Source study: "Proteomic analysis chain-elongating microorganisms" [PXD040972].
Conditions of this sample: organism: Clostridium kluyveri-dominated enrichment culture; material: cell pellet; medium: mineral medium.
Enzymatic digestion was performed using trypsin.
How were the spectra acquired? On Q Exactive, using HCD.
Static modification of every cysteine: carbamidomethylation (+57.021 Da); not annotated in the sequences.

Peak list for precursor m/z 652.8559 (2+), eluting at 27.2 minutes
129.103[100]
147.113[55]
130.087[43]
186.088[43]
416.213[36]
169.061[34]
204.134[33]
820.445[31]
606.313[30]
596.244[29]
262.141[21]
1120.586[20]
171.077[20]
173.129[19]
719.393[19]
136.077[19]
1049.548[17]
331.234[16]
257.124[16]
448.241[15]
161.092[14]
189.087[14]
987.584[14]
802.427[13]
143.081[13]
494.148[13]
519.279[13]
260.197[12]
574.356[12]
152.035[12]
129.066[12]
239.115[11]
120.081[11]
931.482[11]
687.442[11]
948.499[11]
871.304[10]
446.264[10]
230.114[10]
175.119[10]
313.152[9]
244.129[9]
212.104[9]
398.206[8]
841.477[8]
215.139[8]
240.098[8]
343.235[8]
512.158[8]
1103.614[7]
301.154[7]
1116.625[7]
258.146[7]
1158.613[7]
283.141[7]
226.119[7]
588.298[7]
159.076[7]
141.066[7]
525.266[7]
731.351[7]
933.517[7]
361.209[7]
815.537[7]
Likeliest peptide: STEGDKIKDALK (prob. 99%)
Mods: none; Formula: C55H97N15O21; Error: -0.8 ppm; Backbone bonds with an ion: 9 of 11; Order not shown by the fragments: S1-T2, G4-D5
Fragment matches: 129.103: y1-H2O, 147.113: y1, 130.087: y1-NH3, 171.077: b2-H2O, 331.234: y3, 161.092: a2, 189.087: b2, 987.584: y9, 260.197: y2, 574.356: y5, 687.442: y6, 446.264: y4, 301.154: GDK internal, 1116.625: y10, 731.351: b7, 815.537: y7